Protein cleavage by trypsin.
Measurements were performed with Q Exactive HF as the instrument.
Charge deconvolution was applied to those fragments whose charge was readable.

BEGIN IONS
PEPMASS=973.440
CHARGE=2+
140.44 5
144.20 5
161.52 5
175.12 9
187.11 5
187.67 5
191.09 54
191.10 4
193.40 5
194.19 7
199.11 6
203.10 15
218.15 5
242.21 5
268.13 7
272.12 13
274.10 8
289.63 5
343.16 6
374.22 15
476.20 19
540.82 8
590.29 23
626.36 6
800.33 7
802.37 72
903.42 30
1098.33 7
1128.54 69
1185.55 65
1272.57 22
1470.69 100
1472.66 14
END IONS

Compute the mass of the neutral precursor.
That works out to 1944.865 Da: (m/z − 1.00728) × 2.

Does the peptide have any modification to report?
Modifications to report: none.

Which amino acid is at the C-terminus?
Arginine (R)

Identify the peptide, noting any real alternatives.
TTSADPTSGPGATPDTDQAR - firm, 99%

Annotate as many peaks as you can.
175.12  y1
199.11  PT internal
203.10  b2
272.12  b3-H2O
274.10  SAD internal
343.16  b4-H2O
374.22  y3
476.20  b5
590.29  y5
802.37  y7
903.42  y8
1128.54  y11
1185.55  y12
1272.57  y13
1470.69  y15

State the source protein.
Major membrane protein I (mmpI3, A0ABY3YTV6), residues 2 to 21.

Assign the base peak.
Identity of m/z 1470.69: y15 - the last 15 residues (PTSGPGATPDTDQAR), charge 1+.

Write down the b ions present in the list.
b2 and b5.